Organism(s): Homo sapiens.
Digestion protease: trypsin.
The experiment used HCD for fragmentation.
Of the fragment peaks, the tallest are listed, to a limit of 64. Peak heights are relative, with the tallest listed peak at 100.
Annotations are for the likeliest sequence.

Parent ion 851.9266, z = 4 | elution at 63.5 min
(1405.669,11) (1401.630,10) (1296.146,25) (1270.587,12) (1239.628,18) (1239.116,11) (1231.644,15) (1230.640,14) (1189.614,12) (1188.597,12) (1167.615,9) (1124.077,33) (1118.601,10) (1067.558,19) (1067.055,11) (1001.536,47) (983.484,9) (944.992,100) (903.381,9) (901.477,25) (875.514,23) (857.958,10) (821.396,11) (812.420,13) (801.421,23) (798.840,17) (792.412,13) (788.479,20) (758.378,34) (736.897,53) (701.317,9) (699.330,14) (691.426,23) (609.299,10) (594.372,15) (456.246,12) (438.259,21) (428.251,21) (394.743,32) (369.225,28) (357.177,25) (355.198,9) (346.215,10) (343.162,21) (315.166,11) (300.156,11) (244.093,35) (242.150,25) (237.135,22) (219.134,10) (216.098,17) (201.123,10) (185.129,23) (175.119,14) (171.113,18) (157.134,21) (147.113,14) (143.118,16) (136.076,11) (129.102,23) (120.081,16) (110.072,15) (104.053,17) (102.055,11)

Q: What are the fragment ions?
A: y1 175.12, y3 369.23, y5 594.37, y6 691.43, y6++ 346.22, y7 788.48, y7++ 394.74, y8 875.51, y8++ 438.26, y10 1118.60, y13++ 736.90, y14++ 801.42, y15++ 857.96, y16++ 901.48, y17++ 944.99, b2 185.13, b3 300.16, b4 357.18, b5 456.25, b7 699.33, b8 812.42, b12 1270.59, y14-H2O++ 792.41, a2 157.13, a5 428.25, SI internal 201.12, NT internal 216.10, NE internal 244.09, VNE internal 343.16, PEK internal 355.20, imm(E) 102.06, imm(M) 104.05

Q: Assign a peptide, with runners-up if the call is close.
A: IADGVNEINTENM(+15.99)VSSIEPEKQDSPPPKPPR
Certainty: probable, 90%

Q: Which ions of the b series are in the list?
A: b2, b3, b4, b5, b7, b8 and b12.

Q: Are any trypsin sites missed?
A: 1: after K21.

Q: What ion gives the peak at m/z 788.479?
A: The annotation at m/z 788.479 is y7, which stands for the last 7 residues (PPPKPPR), charge 1+.